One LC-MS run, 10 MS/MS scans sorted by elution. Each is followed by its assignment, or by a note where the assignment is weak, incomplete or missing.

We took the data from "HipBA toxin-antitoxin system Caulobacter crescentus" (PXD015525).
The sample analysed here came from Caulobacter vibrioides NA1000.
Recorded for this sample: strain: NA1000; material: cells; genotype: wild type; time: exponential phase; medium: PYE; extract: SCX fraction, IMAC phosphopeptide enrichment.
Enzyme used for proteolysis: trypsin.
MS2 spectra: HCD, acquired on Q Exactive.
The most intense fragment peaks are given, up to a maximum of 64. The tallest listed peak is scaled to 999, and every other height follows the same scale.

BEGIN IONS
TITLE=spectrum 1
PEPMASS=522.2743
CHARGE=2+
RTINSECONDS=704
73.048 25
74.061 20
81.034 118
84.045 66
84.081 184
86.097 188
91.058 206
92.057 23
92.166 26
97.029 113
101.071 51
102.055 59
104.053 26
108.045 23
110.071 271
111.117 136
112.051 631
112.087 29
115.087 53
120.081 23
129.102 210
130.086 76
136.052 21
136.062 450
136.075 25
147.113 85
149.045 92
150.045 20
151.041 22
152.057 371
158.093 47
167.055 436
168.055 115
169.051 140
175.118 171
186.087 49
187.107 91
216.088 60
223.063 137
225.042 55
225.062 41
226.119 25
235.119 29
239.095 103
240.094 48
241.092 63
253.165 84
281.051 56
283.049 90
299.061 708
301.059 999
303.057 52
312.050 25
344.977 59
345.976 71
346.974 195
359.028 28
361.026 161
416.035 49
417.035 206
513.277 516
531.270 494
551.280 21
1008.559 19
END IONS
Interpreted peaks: none made
Putative peptide: no reliable match

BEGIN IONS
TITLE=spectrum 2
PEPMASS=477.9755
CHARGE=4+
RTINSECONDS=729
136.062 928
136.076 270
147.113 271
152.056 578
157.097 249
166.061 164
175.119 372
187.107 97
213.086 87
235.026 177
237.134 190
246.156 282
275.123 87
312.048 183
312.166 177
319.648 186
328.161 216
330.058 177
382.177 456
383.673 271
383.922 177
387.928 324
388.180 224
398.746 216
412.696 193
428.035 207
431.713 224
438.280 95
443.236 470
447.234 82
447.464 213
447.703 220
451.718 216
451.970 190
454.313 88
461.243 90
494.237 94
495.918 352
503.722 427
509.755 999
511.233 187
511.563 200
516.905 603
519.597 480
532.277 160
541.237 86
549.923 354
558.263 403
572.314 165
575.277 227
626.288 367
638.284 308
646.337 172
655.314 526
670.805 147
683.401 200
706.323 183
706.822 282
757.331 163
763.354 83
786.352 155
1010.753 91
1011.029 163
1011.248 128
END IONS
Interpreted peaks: none made
Putative peptide: unknown

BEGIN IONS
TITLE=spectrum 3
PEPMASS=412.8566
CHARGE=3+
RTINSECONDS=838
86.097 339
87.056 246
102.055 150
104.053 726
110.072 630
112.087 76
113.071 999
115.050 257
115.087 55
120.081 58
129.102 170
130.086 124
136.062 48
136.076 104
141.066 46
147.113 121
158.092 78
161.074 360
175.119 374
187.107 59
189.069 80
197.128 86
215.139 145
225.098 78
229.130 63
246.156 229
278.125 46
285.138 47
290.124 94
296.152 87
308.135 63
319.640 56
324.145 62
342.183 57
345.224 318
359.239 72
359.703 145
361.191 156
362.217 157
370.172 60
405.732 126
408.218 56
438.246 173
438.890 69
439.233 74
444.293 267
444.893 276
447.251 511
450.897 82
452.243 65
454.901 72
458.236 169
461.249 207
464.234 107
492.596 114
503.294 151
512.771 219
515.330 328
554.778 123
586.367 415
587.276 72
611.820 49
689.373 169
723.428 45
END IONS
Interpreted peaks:
mz,ion
87.056,a2+
104.053,immonium M
110.072,immonium H
112.087,immonium R-NH3
115.050,b2+
158.092,y1-NH3+
161.074,int. GM-CO
175.119,y1+
189.069,int. GM
225.098,int. SH
229.130,y2-NH3+
246.156,y2+
345.224,y3+
362.217,y7++
405.732,y8++
444.293,y4+
447.251,y9-H3PO4++
512.771,y10-H3PO4++
515.330,y5+
586.367,y6+
723.428,y7+
Putative peptide: GGMT[Phospho]SHAAVVAR - 0.90; alternatively GGMTS[Phospho]HAAVVAR - 0.10
Same sequence; the site is what is uncertain.

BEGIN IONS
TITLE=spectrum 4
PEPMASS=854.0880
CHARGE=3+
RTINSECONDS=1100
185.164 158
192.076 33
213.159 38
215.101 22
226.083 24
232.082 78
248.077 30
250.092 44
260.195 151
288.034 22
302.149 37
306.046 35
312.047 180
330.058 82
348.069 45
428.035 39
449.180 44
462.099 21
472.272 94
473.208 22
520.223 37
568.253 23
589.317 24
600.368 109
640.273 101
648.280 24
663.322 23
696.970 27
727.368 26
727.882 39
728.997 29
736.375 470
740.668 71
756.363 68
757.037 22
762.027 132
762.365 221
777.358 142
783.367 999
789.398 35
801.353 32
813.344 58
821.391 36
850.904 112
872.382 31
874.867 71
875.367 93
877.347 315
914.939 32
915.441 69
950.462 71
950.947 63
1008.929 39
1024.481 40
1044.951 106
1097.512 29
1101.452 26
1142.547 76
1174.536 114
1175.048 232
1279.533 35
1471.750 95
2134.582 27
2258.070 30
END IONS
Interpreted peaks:
mz,ion
185.164,a2+
213.159,b2+
260.195,y2+
302.149,int. PGF
449.180,int. PGFM[Oxidation]
472.272,y4+
520.223,int. PGFM[Oxidation]A
600.368,y5+
648.280,int. PGFM[Oxidation]AQ
727.368,y15-H2O++
736.375,y15++
783.367,y24+++
850.904,y18++
914.939,y19++
915.441,y19++ isotope
950.462,y20++
1097.512,y22++
1142.547,y24-CH4SO++
1174.536,y24++
1175.048,y24++ isotope
1471.750,y15+
Putative peptide: VIPGFM[Oxidation]AQGGDPSGTGRGGSDKPDLK - 0.90

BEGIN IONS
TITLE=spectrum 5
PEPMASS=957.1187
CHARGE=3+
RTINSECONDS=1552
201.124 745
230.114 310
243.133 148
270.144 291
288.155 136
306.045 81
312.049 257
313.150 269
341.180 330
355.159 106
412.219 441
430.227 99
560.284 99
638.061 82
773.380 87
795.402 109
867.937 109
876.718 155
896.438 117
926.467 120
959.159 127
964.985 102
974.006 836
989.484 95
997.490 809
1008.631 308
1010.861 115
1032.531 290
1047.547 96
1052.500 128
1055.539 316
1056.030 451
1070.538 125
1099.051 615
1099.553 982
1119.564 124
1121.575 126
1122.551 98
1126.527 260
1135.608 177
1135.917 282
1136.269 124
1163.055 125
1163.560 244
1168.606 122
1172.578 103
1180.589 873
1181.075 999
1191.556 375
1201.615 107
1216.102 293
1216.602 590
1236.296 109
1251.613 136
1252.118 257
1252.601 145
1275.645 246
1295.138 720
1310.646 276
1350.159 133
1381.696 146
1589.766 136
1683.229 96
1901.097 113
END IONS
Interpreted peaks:
mz,ion
230.114,int. SAA
270.144,b3-H3PO4+
341.180,b4-H3PO4+
412.219,b5-H3PO4+
795.402,y15++
964.985,y18-H2O++
974.006,y18++
997.490,y9+
1055.539,y19++
1099.051,y20++
1099.553,y20++ isotope
1126.527,y10+
1180.589,y21++
1216.102,y22++
1216.602,y22++ isotope
1251.613,y23++
1252.118,y23++ isotope
1295.138,y24++
1310.646,y12+
1381.696,y13+
1589.766,y15+
Putative peptide: T[Phospho]VSAAYSYPFIAHAALEPQNCTAHVK - 0.45; alternatively TVS[Phospho]AAYSYPFIAHAALEPQNCTAHVK - 0.35; alternatively TVSAAY[Phospho]SYPFIAHAALEPQNCTAHVK - 0.10
Same sequence; the site is what is uncertain.

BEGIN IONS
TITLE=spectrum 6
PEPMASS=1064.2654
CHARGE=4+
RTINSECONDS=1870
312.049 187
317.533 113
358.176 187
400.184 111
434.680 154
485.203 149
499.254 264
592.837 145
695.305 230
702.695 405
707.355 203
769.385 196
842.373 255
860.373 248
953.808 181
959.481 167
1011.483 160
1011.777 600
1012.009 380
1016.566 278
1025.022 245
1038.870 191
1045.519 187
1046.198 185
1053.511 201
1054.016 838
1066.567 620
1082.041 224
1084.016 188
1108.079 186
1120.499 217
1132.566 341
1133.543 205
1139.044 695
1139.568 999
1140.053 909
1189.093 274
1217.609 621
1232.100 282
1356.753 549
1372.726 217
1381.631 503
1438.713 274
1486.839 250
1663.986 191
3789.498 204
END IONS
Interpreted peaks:
mz,ion
358.176,int. PYP
499.254,int. PVSQS
695.305,b6-H2O+
702.695,y19+++
842.373,b7-H2O+
860.373,b7+
1045.519,y29+++
1053.511,y19++
1082.041,y20++
1120.499,b9+
1139.044,y21++
1232.100,y23++
1356.753,y12+
Putative peptide: VYSDFTFPYPYPVSQSVNGPVGGM[Oxidation]EYPMITFNGPRPVK - 0.50; alternatively VYSDFTFPYPYPVSQSVNGPVGGMEYPM[Oxidation]ITFNGPRPVK - 0.10
Same sequence; the site is what is uncertain.

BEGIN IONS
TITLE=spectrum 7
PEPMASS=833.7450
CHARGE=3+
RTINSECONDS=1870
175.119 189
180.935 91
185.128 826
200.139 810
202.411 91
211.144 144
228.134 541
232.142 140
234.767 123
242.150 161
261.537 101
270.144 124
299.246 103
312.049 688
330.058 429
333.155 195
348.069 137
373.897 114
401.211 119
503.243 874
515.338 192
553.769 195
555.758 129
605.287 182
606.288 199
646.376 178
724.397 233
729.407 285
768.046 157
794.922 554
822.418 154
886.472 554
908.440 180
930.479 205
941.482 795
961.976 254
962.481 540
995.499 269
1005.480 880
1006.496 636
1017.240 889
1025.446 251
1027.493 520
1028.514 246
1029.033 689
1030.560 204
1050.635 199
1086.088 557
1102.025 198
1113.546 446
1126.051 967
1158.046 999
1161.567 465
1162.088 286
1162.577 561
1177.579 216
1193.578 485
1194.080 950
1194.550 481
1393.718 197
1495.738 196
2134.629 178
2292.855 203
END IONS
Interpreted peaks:
mz,ion
175.119,y1+
185.128,b2+
232.142,y2+
242.150,b3+
270.144,int. ATP
333.155,int. AGGF
503.243,y9++
515.338,y5+
553.769,y10++
555.758,b10++
605.287,b11++
646.376,y6+
729.407,y7-CH4SO+
822.418,y15-NH3++
908.440,y8+
941.482,y9-CH4SO+
961.976,y17++
962.481,y17++ isotope
995.499,y18-CH4SO++
1005.480,y9+
1027.493,y18++
1126.051,b21-NH3++
1158.046,y21++
1161.567,y22-CH4SO++
1177.579,y11+
1193.578,y22++
1194.080,y22++ isotope
1393.718,b13+
Putative peptide: IAGGFMDFDRVIATPDM[Oxidation]MALVGR - 0.80; alternatively IAGGFMDFDRVIATPDMM[Oxidation]ALVGR - 0.15
Same sequence; the site is what is uncertain.

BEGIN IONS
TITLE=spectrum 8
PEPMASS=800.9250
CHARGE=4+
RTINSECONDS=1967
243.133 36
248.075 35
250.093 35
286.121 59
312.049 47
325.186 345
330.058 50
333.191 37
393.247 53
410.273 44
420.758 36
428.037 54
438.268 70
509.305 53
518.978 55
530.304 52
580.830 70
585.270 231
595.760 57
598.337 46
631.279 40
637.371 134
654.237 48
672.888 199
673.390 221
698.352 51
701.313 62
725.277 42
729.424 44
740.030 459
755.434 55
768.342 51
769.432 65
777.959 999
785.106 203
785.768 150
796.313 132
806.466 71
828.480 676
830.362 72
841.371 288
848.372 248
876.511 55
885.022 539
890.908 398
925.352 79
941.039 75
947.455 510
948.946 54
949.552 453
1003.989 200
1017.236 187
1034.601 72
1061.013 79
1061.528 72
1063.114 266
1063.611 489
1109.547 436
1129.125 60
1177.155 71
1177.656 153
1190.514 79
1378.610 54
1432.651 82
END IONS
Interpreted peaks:
mz,ion
243.133,int. LE
286.121,int. PMG
325.186,int. PGAV
518.978,y15+++
530.304,y10++
580.830,y11++
585.270,int. PMGGLE
637.371,y12++
672.888,y13++
673.390,y13++ isotope
701.313,b7+
729.424,y14++
769.432,y15-NH3++
777.959,y15++
785.106,y23+++
828.480,y16++
830.362,b8-H2O+
848.372,b8+
876.511,y17-NH3++
885.022,y17++
941.039,y18-NH3++
949.552,y18++
1034.601,y20++
1063.114,y21++
1063.611,y21++ isotope
1177.155,y23++
1177.656,y23++ isotope
1190.514,b12+
1432.651,b14+
Putative peptide: LAQDGDTFPMGGLEITPIALTGRLPGAVAYR - 0.90

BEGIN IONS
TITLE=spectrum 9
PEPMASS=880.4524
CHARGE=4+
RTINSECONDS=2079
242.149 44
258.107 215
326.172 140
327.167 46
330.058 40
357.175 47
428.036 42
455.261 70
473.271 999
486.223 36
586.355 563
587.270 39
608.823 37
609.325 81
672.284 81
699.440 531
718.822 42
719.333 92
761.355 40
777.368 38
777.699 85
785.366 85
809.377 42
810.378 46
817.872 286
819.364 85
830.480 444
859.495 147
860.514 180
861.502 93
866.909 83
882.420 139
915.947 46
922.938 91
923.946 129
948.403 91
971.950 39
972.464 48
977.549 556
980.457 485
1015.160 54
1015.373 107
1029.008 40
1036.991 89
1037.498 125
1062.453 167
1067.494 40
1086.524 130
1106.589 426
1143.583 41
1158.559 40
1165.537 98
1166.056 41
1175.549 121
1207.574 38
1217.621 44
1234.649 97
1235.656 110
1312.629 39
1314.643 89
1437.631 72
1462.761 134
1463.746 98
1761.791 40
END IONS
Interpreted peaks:
mz,ion
242.149,int. IQ
258.107,int. QE
326.172,int. PID
327.167,int. PTGA
357.175,int. DIQ
455.261,y5-H2O+
473.271,y5+
586.355,y6+
587.270,int. PMMNI
608.823,y11-H2O++
672.284,int. PTPMMN
699.440,y7+
830.480,y8+
923.946,b18++
977.549,y9+
1029.008,b20++
1086.524,b21++
1106.589,y10+
1217.621,y11-NH3+
1234.649,y11+
1235.656,y11+ isotope
1462.761,y13+
Putative peptide: VLPTPMMNIINGGAHADNPIDIQEFMILPTGAK - 0.90

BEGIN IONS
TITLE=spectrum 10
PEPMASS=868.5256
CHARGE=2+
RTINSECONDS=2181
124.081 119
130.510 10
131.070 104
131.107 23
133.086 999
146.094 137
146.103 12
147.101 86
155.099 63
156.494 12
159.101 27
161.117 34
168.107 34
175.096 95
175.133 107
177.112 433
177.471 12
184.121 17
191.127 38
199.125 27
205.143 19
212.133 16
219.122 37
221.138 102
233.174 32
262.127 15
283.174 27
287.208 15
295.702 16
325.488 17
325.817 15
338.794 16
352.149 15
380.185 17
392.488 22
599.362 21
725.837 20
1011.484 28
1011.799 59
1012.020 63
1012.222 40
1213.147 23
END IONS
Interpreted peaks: none made
Putative peptide: none found